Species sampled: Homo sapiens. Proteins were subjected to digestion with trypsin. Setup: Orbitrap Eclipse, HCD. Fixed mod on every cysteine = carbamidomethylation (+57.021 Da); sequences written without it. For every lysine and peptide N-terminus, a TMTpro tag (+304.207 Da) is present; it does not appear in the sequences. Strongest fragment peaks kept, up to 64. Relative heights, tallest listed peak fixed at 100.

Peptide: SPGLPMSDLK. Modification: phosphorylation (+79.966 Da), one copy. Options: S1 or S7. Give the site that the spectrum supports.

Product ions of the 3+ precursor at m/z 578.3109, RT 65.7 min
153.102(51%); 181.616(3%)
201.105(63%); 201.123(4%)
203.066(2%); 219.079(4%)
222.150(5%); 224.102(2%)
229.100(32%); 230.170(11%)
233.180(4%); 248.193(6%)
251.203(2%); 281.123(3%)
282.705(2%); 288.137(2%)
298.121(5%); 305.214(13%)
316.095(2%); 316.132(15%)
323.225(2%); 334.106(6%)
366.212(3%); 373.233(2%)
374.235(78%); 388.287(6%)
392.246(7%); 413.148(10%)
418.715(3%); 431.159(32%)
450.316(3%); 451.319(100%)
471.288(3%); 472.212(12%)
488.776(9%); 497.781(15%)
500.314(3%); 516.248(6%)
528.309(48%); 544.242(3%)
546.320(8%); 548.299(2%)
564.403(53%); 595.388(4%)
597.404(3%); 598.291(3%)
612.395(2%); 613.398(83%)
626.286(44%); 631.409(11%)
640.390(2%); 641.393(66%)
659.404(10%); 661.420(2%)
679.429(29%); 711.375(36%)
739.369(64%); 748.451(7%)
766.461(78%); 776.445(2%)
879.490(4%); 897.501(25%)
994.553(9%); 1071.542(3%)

S1 accounts for b3 at 626.286, b4 at 739.369 and y4 at 766.461, which S7 cannot do. The modification is located at S1, i.e. S[+79.9663]PGLPMSDLK.

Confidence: 0.99
Interpreted peaks: y1 (451.319), y4 (766.461), b4-98 (641.393), b4 (739.369), PM-28 internal (201.105), y2 (564.403), b3-98 (528.309), b3 (626.286), a4 (711.375), PM internal (229.100), PMSD internal (431.159), y3 (679.429), y5 (897.501), PMS internal (316.132), y6^2+ (497.781), intact tag (305.214), b1 (472.212), y6 (994.553), y6-18^2+ (488.776), y4-18 (748.451), MSD internal (334.106), PMS-18 internal (298.121), y5-18 (879.490), MS internal (219.079), b8-98 (1071.542), PMSDL internal (544.242), b2-98 (471.288), a3 (598.291), MSD-18 internal (316.095), y2^2+ (282.705), SD internal (203.066), y3-18 (661.420)